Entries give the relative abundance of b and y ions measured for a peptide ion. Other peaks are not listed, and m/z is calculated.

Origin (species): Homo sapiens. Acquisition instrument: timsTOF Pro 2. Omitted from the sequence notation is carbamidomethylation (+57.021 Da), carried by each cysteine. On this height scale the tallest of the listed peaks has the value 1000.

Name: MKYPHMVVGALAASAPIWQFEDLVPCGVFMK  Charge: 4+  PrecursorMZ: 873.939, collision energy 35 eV
419.7011(846) "y7(2+)",
423.2061(506) "b3",
425.2217(463) "y3",
493.7512(333) "b8(2+)",
522.2619(241) "b9(2+)",
524.2901(259) "y4",
557.7805(352) "b10(2+)",
581.3116(358) "y5",
614.3225(420) "b11(2+)",
649.8411(302) "b12(2+)",
657.3177(346) "b5",
685.3596(414) "b13(2+)",
721.3464(247) "y12(2+)",
728.8756(549) "b14(2+)",
741.3422(235) "y6",
764.3942(302) "b15(2+)",
812.9205(562) "b16(2+)",
838.3950(1000) "y7",
869.4626(148) "b17(2+)",
887.4266(148) "b7",
937.4634(296) "y8",
962.5023(179) "b18(2+)",
983.4837(62) "y16(2+)",
986.4951(370) "b8",
1019.0023(321) "y17(2+)",
1026.5315(488) "b19(2+)",
1050.5475(142) "y9",
1100.0657(228) "b20(2+)",
1114.5536(142) "b10",
1164.5870(68) "b21(2+)",
1165.5745(68) "y10",
1222.1005(549) "b22(2+)",
1227.6377(62) "b11",
1278.6426(228) "b23(2+)",
1294.6171(204) "y11",
1328.1768(74) "b24(2+)",
1441.6854(179) "y12",
1527.7810(210) "b15",
1569.7440(235) "y13"

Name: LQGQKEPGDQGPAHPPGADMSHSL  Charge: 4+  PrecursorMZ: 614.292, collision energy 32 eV
278.1661(321) "b5(2+)",
287.6363(556) "y5(2+)",
356.1928(667) "y3",
409.1791(173) "y8(2+)",
443.2249(420) "y4",
506.2318(457) "y10(2+)",
574.2654(642) "y5",
610.2798(123) "y12(2+)",
684.3675(309) "b6",
760.3294(1000) "y7",
885.8969(617) "y18(2+)",
953.4687(333) "b9",
1011.4564(629) "y10",
1148.5153(123) "y11",
1373.6267(136) "y14"

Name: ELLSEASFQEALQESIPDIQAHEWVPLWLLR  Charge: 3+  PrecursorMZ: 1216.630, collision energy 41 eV
356.2180(714) "b3",
643.3297(130) "b6",
710.3984(1000) "y11(2+)",
730.3618(273) "b7",
774.4277(312) "y12(2+)",
797.5032(416) "y6",
877.4302(130) "b8",
937.0096(130) "y15(2+)",
993.5516(675) "y16(2+)",
1037.0676(883) "y17(2+)",
1101.5890(701) "y18(2+)",
1165.6183(260) "y19(2+)",
1386.2294(143) "y23(2+)",
1459.7635(390) "y24(2+)",
1503.2797(130) "y25(2+)",
1575.7537(545) "b14"

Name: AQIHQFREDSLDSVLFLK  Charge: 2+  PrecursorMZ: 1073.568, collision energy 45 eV
407.2653(507) "y3",
520.3494(1000) "y4",
578.3045(578) "b5",
706.4498(972) "y6",
934.5608(394) "y8",
1021.5928(141) "y9",
1125.5436(605) "b9",
1626.7871(141) "b14"

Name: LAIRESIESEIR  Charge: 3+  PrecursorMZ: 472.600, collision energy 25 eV
288.2030(895) "y2",
292.1818(677) "b5(2+)",
454.3136(180) "b4",
504.2776(481) "y4",
559.7936(195) "y9(2+)",
583.3562(83) "b5",
616.3357(1000) "y10(2+)",
633.3203(602) "y5",
651.8542(895) "y11(2+)",
670.3882(421) "b6",
783.4723(83) "b7",
833.4363(75) "y7"

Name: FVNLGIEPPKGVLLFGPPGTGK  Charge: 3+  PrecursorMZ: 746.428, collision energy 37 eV
247.1441(201) "b2",
361.1870(611) "b3",
459.2562(338) "y5",
474.2711(72) "b4",
531.2925(396) "b5",
556.3090(863) "y6",
576.8242(237) "b11(2+)",
613.3304(1000) "y7",
644.3766(425) "b6",
684.4059(180) "y14(2+)",
732.9323(446) "y15(2+)",
739.4425(151) "b14(2+)",
760.3988(237) "y8",
773.4192(381) "b7",
797.4536(396) "y16(2+)",
853.9956(101) "y17(2+)",
873.4829(79) "y9",
882.5063(374) "y18(2+)",
939.0484(417) "y19(2+)",
986.5670(79) "y10",
996.0698(511) "y20(2+)",
1085.6354(353) "y11",
1142.6569(86) "y12",
1251.7096(144) "b12",
1464.8573(259) "y15"

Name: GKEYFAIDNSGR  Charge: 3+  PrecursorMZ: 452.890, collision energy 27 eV
315.1663(448) "b3",
319.1725(122) "y3",
433.2154(570) "y4",
478.2296(346) "b4",
548.2423(1000) "y5",
563.2642(112) "b10(2+)",
625.2980(365) "b5",
661.3264(486) "y6",
696.3351(561) "b6",
732.3635(206) "y7",
809.4192(477) "b7"

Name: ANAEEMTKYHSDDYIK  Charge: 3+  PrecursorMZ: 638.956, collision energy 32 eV
423.2602(591) "y3",
538.2872(455) "y4",
635.3091(284) "y10(2+)",
653.3141(511) "y5",
740.3461(761) "y6",
746.8041(114) "b13(2+)",
765.3506(114) "y12(2+)",
828.3358(1000) "b14(2+)",
877.4050(534) "y7",
1040.4684(602) "y8",
1168.5634(125) "y9",
1269.6110(318) "y10"

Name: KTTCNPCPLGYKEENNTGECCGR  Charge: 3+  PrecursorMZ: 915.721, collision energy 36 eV
491.2282(172) "b4",
605.2712(190) "b5",
646.7917(776) "b11(2+)",
738.2657(345) "y6",
896.9033(483) "b15(2+)",
953.9247(172) "b16(2+)",
1070.9459(965) "y18(2+)",
1127.9673(414) "y19(2+)",
1177.4960(741) "b20(2+)",
1258.5065(1000) "y21(2+)",
1292.5762(828) "b11",
1309.0304(172) "y22(2+)",
1325.4845(931) "y11"

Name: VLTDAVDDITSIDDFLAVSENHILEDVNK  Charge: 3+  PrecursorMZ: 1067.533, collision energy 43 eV
213.1598(268) "b2",
314.2074(292) "b3",
360.2242(530) "y3",
429.2344(595) "b4",
475.2511(369) "y4",
484.2640(65) "y8(2+)",
500.2715(685) "b5",
599.3399(786) "b6",
604.2937(458) "y5",
649.3228(387) "y11(2+)",
698.8570(333) "y12(2+)",
714.3668(173) "b7",
717.3777(512) "y6",
790.9175(77) "y14(2+)",
829.3938(220) "b8",
830.4618(220) "y7",
942.4778(310) "b9",
979.4787(298) "y17(2+)",
1036.0208(155) "y18(2+)",
1043.5255(65) "b10",
1079.5367(411) "y19(2+)",
1081.5636(155) "y9",
1130.0605(60) "y20(2+)",
1130.5576(607) "b11",
1186.6027(310) "y21(2+)",
1210.6062(185) "y10",
1244.1161(280) "y22(2+)",
1297.6383(119) "y11",
1301.6296(1000) "y23(2+)",
1351.1638(375) "y24(2+)",
1386.6824(65) "y25(2+)",
1444.1958(315) "y26(2+)",
1467.7438(244) "y13",
1494.7196(250) "y27(2+)",
1527.7432(310) "b28(2+)"